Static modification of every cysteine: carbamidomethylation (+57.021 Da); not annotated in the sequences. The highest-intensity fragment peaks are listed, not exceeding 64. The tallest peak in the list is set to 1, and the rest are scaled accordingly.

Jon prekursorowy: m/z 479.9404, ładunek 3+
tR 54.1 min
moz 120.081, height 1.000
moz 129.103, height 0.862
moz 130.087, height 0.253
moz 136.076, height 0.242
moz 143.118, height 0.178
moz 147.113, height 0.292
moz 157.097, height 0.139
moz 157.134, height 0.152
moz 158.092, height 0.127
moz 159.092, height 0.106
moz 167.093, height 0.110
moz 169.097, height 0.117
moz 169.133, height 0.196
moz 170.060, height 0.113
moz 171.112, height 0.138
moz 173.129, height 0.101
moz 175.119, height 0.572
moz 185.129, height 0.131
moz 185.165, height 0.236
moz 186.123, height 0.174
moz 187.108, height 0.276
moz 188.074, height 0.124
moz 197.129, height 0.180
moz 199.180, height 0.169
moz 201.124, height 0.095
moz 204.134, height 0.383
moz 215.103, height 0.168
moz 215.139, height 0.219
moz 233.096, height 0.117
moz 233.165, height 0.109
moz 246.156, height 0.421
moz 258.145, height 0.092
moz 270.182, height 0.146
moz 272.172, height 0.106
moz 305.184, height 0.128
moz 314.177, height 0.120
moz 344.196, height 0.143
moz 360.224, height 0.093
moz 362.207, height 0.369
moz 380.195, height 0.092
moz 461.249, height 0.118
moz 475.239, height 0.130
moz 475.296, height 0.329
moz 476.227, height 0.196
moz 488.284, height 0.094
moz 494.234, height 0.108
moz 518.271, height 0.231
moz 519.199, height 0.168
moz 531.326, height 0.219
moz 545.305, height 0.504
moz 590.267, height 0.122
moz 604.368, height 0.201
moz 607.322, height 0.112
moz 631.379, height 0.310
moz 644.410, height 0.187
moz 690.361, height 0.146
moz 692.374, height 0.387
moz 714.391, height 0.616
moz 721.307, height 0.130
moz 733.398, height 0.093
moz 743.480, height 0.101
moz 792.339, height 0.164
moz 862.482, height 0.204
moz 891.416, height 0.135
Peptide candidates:
* ELHNLTVGVIGTGK | confident, 99%
Elemental formula: C63H108N18O20 | Calculated monoisotopic mass: 1436.7987 Da | Mass error: +0.4 ppm | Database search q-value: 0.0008 | Neutral mass: 1436.799 Da
Labelled peaks:
129.103,y1-H2O
130.087,y1-NH3
147.113,y1
186.123,y2-H2O
187.108,y2-NH3
204.134,y2
215.139,a2
258.145,int. TVG
270.182,int. GVI
305.184,y3
344.196,y4-H2O
362.207,y4
380.195,b3
475.296,y5
476.227,b4-H2O
494.234,b4
607.322,b5
631.379,y7
690.361,b6-H2O

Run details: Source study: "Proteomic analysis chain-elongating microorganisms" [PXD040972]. Recorded for this sample: organism: Clostridium kluyveri-dominated enrichment culture; material: cell pellet; medium: mineral medium. Protein cleavage by trypsin. Fragmentation by HCD; spectra measured on Q Exactive.